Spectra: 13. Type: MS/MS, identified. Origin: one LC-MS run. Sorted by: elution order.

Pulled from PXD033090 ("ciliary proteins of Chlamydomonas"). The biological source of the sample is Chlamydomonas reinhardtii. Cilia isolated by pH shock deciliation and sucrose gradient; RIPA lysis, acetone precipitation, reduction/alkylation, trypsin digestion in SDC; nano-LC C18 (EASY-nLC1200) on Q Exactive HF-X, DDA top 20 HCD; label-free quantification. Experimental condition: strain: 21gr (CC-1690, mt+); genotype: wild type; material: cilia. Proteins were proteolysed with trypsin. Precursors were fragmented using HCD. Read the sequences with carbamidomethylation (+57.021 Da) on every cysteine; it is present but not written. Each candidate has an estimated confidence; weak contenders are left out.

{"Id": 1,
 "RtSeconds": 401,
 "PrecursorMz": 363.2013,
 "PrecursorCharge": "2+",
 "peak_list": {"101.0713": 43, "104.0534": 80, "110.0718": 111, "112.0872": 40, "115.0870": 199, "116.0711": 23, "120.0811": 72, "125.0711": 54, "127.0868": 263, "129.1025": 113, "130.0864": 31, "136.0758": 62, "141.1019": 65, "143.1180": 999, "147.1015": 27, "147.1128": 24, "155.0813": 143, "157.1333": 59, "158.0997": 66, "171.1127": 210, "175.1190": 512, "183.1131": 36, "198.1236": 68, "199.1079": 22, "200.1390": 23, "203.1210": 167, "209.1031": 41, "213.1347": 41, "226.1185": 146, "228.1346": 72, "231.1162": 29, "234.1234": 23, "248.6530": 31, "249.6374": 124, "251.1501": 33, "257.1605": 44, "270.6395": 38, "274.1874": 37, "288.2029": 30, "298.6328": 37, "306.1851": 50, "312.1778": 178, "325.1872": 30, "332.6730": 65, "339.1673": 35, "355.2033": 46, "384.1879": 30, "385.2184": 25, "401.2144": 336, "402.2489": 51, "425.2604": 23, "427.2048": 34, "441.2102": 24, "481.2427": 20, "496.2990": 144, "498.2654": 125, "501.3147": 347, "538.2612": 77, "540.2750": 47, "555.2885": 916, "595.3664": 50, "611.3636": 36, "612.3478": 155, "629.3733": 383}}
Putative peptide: AVGPPER
Confidence: 0.95
Fragment assignments: {"immonium R-NH3": 112.09, "int GP-CO": 127.09, "a2": 143.12, "int GP": 155.08, "b2": 171.11, "y1": 175.12, "a3": 200.14, "b3": 228.13, "y4 2+": 249.64, "b4": 325.19, "y3-NH3": 384.19, "y3": 401.21, "y4-NH3": 481.24, "y4": 498.27, "y5-NH3": 538.26, "y5": 555.29}

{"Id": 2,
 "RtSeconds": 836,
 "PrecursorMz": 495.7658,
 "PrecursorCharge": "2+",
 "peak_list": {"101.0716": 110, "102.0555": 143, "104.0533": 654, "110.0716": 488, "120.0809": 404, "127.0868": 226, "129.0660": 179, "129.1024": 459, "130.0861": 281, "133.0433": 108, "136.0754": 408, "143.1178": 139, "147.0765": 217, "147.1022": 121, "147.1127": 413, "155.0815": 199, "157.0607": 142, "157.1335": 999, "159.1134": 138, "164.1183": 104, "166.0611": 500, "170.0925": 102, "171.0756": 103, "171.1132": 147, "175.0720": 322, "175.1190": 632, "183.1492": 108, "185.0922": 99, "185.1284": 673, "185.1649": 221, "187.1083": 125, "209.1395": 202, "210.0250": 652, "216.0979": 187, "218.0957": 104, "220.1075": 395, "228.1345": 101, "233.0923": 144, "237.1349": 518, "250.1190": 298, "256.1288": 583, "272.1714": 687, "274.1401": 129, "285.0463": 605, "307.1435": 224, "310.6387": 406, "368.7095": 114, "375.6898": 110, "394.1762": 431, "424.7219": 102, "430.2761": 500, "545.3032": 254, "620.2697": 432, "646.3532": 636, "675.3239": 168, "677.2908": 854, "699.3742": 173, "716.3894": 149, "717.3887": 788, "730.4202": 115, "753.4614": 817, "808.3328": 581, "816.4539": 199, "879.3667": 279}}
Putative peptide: SSVATDAAIR
Confidence: 0.99
Taxon: Chlamydomonas reinhardtii
Fragment assignments: {"a2": 147.08, "b2-H2O": 157.06, "b2": 175.07, "y1": 175.12, "b3-H2O": 256.13, "b3": 274.14, "y4": 430.28, "y5": 545.30, "y6": 646.35, "y7-H2O": 699.37, "y7": 717.39, "y8": 816.45}

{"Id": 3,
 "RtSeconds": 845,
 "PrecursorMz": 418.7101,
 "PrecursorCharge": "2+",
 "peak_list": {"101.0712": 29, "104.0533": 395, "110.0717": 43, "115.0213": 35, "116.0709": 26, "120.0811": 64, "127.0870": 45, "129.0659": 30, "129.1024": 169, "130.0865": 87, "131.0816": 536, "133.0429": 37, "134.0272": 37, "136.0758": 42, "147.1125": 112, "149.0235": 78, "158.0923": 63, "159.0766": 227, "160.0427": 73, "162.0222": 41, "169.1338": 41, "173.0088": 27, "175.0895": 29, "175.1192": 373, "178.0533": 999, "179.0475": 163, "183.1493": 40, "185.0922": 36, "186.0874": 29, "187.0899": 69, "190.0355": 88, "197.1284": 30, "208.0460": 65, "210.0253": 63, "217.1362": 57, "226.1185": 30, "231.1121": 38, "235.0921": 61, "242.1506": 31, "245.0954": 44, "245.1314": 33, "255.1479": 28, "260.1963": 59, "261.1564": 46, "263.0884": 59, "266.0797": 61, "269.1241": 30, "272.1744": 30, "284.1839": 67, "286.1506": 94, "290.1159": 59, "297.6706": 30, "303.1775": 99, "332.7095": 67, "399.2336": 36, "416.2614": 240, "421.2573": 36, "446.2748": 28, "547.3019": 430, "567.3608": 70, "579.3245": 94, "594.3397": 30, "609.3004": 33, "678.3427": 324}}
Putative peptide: SAMMIQR
Confidence: 0.99
Taxon: Chlamydomonas reinhardtii
Fragment assignments: {"immonium Q": 101.07, "immonium M": 104.05, "a2": 131.08, "y1-NH3": 158.09, "b2": 159.08, "y1": 175.12, "int MI-CO": 217.14, "int MM-CO": 235.09, "int IQ": 242.15, "int MI": 245.13, "int MM": 263.09, "y2-NH3": 286.15, "b3": 290.12, "y2": 303.18, "y3-NH3": 399.23, "y3": 416.26, "y4": 547.30, "y5": 678.34}

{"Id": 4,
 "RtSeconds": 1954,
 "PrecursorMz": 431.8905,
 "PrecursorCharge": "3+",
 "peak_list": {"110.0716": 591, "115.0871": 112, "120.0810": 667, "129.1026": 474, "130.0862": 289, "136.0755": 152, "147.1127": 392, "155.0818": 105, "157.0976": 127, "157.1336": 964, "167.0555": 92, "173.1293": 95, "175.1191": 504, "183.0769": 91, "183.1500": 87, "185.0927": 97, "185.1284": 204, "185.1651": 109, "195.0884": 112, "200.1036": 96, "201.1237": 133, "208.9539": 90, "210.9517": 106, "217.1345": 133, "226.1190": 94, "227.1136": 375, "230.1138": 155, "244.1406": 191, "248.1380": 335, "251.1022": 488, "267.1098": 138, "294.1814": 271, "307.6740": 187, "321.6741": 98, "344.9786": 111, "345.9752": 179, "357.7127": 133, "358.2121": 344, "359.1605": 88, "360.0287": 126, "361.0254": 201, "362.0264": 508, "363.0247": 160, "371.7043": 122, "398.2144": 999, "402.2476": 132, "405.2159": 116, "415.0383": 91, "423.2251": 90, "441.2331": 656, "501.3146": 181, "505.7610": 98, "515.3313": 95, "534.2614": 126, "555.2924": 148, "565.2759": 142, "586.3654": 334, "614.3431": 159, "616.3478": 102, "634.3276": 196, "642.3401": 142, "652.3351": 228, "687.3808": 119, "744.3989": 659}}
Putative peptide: SRPGPFTQEFK
Confidence: 0.99
Taxon: Chlamydomonas reinhardtii
Fragment assignments: {"immonium F": 120.08, "y1-H2O": 129.10, "y1-NH3": 130.09, "y1": 147.11, "b2-NH3": 227.11, "b2": 244.14, "b5 2+": 248.14, "y2": 294.18, "b6 2+": 321.67, "b4": 398.21, "y3-H2O": 405.22, "y3": 423.23, "y4-NH3": 534.26, "b10-H2O 2+": 565.28, "a6": 614.34, "y5-H2O": 634.33, "b6": 642.34, "y5": 652.34}
Probable second peptide in the scan: ALVEHGADVNLR, 3+, precursor 431.90. Ions: y1 175.12, b2 185.13, y3 402.25, y4 501.31, y6 687.38, y7 744.40

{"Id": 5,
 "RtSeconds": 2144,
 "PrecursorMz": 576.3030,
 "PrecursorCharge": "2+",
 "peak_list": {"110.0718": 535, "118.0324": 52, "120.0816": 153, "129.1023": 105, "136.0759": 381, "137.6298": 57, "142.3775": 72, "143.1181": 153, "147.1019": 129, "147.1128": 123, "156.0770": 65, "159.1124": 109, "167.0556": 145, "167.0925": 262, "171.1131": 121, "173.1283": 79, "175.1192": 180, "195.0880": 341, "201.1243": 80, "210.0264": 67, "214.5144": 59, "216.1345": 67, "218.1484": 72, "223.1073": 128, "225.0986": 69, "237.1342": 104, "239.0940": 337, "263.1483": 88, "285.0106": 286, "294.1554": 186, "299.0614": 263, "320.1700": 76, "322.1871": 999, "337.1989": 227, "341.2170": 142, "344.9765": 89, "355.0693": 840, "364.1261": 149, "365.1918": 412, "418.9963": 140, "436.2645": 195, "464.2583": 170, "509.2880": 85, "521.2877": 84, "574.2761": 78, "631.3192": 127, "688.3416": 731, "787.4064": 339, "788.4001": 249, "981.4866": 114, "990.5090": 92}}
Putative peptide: AVGHVGPPDFR
Confidence: 0.99
Taxon: Chlamydomonas reinhardtii
Fragment assignments: {"immonium H": 110.07, "immonium F": 120.08, "a2": 143.12, "int GH-CO": 167.09, "b2": 171.11, "y1": 175.12, "int GH": 195.09, "int HV": 237.13, "int VGH": 294.16, "y2": 322.19, "a4": 337.20, "b4": 365.19, "a5": 436.26, "b5": 464.26, "b6": 521.29, "y5": 631.32, "y6": 688.34, "y7": 787.41, "y9": 981.49}

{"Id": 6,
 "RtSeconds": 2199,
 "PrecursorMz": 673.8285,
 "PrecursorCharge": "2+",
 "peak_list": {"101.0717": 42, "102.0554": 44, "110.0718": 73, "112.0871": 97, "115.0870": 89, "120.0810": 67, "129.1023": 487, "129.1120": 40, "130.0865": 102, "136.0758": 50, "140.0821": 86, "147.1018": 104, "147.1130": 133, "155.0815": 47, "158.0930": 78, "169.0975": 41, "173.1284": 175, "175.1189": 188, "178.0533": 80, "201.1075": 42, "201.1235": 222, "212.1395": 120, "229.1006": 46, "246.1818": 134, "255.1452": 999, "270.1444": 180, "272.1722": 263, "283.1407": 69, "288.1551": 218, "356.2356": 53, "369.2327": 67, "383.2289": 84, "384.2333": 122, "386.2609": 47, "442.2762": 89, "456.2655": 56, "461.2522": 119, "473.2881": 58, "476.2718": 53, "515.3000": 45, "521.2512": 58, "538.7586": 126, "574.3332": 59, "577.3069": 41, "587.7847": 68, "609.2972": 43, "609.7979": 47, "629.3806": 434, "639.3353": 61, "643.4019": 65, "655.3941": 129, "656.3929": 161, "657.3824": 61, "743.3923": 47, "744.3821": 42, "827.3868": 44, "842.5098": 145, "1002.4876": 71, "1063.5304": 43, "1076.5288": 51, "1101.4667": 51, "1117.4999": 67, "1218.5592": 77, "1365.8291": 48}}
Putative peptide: KTDFSEYTEVK
Confidence: 0.90
Taxon: Chlamydomonas reinhardtii
Fragment assignments: {"immonium E": 102.06, "immonium F": 120.08, "y1-H2O": 129.10, "y1-NH3": 130.09, "immonium Y": 136.08, "y1": 147.11, "b2-H2O": 212.14, "y2": 246.18, "y4": 476.27, "y5": 639.34, "y8": 1002.49, "b9": 1101.47, "y9": 1117.50, "y10": 1218.56}

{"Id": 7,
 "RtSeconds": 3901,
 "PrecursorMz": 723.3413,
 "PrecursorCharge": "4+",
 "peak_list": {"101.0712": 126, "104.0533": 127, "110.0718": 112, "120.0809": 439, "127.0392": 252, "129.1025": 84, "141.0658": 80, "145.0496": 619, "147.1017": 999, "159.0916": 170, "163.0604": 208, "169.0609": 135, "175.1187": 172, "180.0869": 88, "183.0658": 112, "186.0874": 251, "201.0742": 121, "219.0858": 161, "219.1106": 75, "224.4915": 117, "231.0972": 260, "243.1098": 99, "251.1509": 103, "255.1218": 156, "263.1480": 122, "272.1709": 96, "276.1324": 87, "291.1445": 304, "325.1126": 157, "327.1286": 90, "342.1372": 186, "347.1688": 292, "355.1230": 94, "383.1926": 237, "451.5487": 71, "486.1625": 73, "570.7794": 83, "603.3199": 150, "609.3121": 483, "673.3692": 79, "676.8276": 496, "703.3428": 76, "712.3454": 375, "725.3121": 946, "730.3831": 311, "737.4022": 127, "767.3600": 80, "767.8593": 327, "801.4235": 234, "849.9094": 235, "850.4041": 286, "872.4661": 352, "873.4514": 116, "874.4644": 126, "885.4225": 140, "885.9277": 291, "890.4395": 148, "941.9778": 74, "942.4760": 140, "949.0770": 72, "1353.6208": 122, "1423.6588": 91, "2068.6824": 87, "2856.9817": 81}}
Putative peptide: ANGEMMTTTALAFQAPDEHHKPEHAR
Confidence: 0.90
Taxon: Chlamydomonas reinhardtii
Fragment assignments: {"immonium Q": 101.07, "immonium M": 104.05, "immonium H": 110.07, "immonium F": 120.08, "b2-NH3": 169.06, "y1": 175.12, "b2": 186.09, "b3": 243.11, "int AFQ": 347.17, "b4-NH3": 355.12, "y11 3+": 451.55, "b5-NH3": 486.16, "y9 2+": 570.78, "y5": 609.31, "y11 2+": 676.83, "y12-H2O 2+": 703.34, "y12 2+": 712.35, "y6": 737.40, "y13-H2O 2+": 767.36, "y13-NH3 2+": 767.86, "y14 2+": 849.91, "y14 2+ M+1": 850.40, "y7": 874.46, "y15 2+": 885.42, "y15 2+ M+1": 885.93, "y16 2+": 941.98, "y16 2+ M+1": 942.48, "y12": 1423.66}

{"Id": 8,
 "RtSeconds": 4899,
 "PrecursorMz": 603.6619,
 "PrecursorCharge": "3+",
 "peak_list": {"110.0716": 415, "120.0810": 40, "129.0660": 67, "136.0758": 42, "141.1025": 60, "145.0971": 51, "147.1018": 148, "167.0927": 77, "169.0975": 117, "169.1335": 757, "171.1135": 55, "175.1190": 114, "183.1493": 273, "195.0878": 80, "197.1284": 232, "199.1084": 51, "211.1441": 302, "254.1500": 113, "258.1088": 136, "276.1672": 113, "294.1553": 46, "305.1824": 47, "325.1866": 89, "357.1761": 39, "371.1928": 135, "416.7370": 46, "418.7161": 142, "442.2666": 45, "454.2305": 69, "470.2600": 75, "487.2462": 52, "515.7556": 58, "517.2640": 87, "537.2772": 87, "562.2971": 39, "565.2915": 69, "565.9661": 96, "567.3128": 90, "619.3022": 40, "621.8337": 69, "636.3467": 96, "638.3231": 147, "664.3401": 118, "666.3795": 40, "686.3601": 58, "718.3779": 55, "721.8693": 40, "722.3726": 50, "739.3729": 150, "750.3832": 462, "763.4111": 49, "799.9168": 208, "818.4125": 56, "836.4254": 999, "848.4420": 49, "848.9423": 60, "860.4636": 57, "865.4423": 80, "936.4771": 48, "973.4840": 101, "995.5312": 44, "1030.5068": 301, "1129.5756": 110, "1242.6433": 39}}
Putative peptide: IPVGAELVGHPTTGAAYR
Confidence: 0.99
Taxon: Chlamydomonas reinhardtii
Fragment assignments: {"immonium H": 110.07, "int GA": 129.07, "immonium Y": 136.08, "int GH-CO": 167.09, "int PV-CO": 169.13, "int PT-CO": 171.11, "y1": 175.12, "a2": 183.15, "int GH": 195.09, "int PV": 197.13, "int PT": 199.11, "b2": 211.14, "int PVG": 254.15, "int GAE": 258.11, "int VGH": 294.16, "int PVGA": 325.19, "int VGAE": 357.18, "int GAEL": 371.19, "y8 2+": 418.72, "int PVGAE": 454.23, "y9 2+": 487.25, "y10 2+": 515.76, "y5": 537.28, "y11 2+": 565.29, "y17 3+": 565.97, "b6": 567.31, "y12 2+": 621.83, "y6": 638.32, "y13 2+": 686.36, "y14 2+": 721.87, "y14 2+ M+1": 722.37, "y7": 739.37, "y15 2+": 750.38, "y16 2+": 799.92, "y8-H2O": 818.41, "y8": 836.43, "y17 2+": 848.44, "y17 2+ M+1": 848.94, "y9": 973.48, "y10": 1030.51, "y11": 1129.58}

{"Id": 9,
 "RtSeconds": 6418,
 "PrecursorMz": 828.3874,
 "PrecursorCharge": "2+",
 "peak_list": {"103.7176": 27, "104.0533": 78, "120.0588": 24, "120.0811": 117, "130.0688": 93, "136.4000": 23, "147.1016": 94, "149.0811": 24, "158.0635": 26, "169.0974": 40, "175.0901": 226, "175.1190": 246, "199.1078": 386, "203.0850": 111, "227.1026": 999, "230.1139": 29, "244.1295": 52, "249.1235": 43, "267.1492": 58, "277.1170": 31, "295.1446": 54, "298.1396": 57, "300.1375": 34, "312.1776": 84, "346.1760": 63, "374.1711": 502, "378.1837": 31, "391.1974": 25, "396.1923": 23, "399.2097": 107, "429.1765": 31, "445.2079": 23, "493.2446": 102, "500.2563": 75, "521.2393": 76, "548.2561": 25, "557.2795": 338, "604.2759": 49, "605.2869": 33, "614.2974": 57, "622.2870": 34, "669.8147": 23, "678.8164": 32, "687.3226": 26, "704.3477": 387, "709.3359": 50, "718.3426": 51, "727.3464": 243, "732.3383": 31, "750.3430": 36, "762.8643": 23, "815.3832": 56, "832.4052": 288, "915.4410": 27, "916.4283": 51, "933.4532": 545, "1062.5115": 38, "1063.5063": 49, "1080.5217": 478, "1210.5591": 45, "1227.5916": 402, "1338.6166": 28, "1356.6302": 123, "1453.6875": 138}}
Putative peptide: MAPEFFTQFGTSHR
Confidence: 0.99
Taxon: Chlamydomonas reinhardtii
Fragment assignments: {"immonium M": 104.05, "immonium F": 120.08, "int AP": 169.10, "a2": 175.09, "y1": 175.12, "int PE-CO": 199.11, "b2": 203.09, "int PE": 227.10, "int TQ": 230.11, "int FT": 249.12, "int FF-CO": 267.15, "int EF": 277.12, "int FF": 295.14, "int APE": 298.14, "b3": 300.14, "y2": 312.18, "int PEF": 374.17, "int FFT-H2O": 378.18, "int FFT": 396.19, "y3": 399.21, "b4": 429.18, "int APEF": 445.21, "y4": 500.26, "int PEFF": 521.24, "y5": 557.28, "y10 2+": 614.30, "int PEFFT": 622.29, "y11-H2O 2+": 669.81, "y11 2+": 678.82, "y6-NH3": 687.32, "y6": 704.35, "y12-H2O 2+": 718.34, "y12 2+": 727.35, "int PEFFTQ": 750.34, "y13 2+": 762.86, "y7-NH3": 815.38, "y7": 832.41, "y8-H2O": 915.44, "y8-NH3": 916.43, "y8": 933.45, "y9-H2O": 1062.51, "y9-H2O M+1": 1063.51, "y9": 1080.52, "y10-NH3": 1210.56, "y10": 1227.59, "y11-H2O": 1338.62, "y11": 1356.63, "y12": 1453.69}

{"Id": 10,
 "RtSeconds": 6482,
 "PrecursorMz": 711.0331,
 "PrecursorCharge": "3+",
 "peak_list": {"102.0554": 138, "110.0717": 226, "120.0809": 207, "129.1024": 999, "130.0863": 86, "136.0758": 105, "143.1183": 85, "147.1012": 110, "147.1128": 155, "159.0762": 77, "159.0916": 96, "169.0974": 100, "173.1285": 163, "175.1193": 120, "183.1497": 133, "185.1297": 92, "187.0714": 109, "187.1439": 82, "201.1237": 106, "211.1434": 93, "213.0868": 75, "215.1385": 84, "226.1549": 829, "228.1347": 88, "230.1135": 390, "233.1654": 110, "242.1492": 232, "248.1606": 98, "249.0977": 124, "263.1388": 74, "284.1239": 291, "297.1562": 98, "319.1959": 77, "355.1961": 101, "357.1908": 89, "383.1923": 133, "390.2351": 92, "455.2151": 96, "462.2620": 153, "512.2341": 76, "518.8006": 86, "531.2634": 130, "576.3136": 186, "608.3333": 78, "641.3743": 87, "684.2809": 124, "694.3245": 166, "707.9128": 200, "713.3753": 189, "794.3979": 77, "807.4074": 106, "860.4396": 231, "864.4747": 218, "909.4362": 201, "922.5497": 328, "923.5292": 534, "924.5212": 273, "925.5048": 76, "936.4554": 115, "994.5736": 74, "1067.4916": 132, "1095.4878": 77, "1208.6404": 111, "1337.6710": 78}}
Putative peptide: ADPKPADVEGDLPIHWAATK
Confidence: 0.99
Fragment assignments: {"immonium E": 102.06, "immonium H": 110.07, "y1-H2O": 129.10, "y1-NH3": 130.09, "y1": 147.11, "a2": 159.08, "immonium W": 159.09, "b2": 187.07, "y2": 248.16, "b3": 284.12, "y3": 319.20, "y6 2+": 357.19, "int PADV": 383.19, "y4": 390.24, "y8 2+": 462.26, "int PADVE": 512.23, "y9 2+": 518.80, "y5": 576.31, "y6": 713.38, "b8": 794.40, "y16 2+": 860.44, "b11": 1095.49, "y11": 1208.64}

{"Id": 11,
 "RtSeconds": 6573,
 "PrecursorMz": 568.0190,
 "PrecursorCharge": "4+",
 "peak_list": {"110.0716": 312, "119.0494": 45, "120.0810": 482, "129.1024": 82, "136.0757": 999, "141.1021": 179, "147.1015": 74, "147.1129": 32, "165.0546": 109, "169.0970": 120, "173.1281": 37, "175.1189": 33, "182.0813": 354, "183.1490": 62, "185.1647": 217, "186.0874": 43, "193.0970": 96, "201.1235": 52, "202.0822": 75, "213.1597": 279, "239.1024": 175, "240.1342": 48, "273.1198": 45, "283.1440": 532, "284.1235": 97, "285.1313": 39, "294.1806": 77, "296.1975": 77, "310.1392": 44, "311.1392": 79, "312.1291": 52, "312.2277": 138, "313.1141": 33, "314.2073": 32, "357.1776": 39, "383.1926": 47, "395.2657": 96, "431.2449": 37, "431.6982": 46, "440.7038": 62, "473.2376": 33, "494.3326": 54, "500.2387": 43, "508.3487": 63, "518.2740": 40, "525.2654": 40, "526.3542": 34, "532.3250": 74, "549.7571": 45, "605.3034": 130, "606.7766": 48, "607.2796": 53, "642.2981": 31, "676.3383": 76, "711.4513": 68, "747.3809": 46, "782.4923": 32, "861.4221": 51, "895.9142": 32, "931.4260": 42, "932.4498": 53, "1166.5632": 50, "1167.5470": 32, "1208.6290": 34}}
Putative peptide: YFPADIQMHSFANAASSHFK
Confidence: 0.99
Taxon: Chlamydomonas reinhardtii
Fragment assignments: {"immonium H": 110.07, "immonium F": 120.08, "y1-H2O": 129.10, "immonium Y": 136.08, "int PA-CO": 141.10, "y1": 147.11, "int PA": 169.10, "int AN": 186.09, "a2": 283.14, "int PAD": 284.12, "y2": 294.18, "b2": 311.14, "int SSH": 312.13, "int DIQ": 357.18, "y3": 431.24, "y4": 518.27, "int PADIQ": 525.27, "y5": 605.30, "y6": 676.34, "y7": 747.38, "y8": 861.42, "y16 2+": 895.91, "y17 2+": 931.43, "y9": 932.45, "y11": 1166.56}

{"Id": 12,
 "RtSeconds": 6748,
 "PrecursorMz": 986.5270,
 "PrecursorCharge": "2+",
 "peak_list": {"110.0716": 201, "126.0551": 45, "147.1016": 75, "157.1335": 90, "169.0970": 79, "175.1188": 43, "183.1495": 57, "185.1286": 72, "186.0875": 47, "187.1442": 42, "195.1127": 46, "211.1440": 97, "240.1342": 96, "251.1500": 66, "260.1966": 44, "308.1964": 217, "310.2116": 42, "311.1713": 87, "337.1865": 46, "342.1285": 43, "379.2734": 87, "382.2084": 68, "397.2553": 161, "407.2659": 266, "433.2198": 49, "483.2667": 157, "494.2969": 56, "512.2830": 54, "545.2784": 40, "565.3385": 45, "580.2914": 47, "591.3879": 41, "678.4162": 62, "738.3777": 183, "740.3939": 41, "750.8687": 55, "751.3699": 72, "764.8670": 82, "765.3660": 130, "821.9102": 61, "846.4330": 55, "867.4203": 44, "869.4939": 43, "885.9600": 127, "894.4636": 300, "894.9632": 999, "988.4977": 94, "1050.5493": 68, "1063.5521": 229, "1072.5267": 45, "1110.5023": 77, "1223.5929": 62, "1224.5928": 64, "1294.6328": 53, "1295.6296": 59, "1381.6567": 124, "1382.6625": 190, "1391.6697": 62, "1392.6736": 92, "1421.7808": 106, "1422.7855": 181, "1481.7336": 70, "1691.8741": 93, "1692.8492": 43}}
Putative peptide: ALPPLVSALNEEPEDHLK
Confidence: 0.99
Fragment assignments: {"immonium H": 110.07, "a2": 157.13, "b2": 185.13, "y2": 260.20, "int LPP": 308.20, "int PLV": 310.21, "int PED": 342.13, "y3": 397.26, "int PPLV": 407.27, "int PPLVS": 494.30, "y4": 512.28, "int PPLVSA": 565.34, "b6": 591.39, "b7": 678.42, "y6": 738.38, "y7": 867.42, "y16 2+": 894.46, "y9": 1110.50, "y10": 1223.59, "y10 M+1": 1224.59, "y11": 1294.63, "y11 M+1": 1295.63, "y12": 1381.66, "y12 M+1": 1382.66}

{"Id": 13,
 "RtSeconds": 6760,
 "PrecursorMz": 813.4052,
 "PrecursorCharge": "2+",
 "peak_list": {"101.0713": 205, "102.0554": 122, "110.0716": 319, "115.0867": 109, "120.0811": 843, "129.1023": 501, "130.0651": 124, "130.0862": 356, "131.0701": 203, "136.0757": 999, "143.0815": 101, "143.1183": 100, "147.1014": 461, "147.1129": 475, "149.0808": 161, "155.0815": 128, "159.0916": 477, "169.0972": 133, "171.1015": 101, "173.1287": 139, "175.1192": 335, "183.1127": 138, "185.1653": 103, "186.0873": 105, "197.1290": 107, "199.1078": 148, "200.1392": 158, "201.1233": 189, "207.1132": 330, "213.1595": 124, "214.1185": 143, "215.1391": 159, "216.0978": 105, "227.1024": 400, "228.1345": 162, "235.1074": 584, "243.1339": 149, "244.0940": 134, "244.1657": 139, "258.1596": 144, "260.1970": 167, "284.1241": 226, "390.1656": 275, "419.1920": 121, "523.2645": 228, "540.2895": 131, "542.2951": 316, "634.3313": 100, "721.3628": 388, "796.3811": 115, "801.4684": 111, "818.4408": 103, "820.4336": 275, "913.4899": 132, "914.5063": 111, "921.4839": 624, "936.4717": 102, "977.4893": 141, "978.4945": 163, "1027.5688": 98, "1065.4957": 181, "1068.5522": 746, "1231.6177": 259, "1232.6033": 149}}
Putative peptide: YAVNIEAAMGQMTVK
Confidence: 0.90
Taxon: Chlamydomonas reinhardtii
Fragment assignments: {"immonium Q": 101.07, "immonium E": 102.06, "y1-H2O": 129.10, "y1-NH3": 130.09, "immonium Y": 136.08, "y1": 147.11, "a2": 207.11, "b2": 235.11, "y9": 936.47, "y10": 1065.50}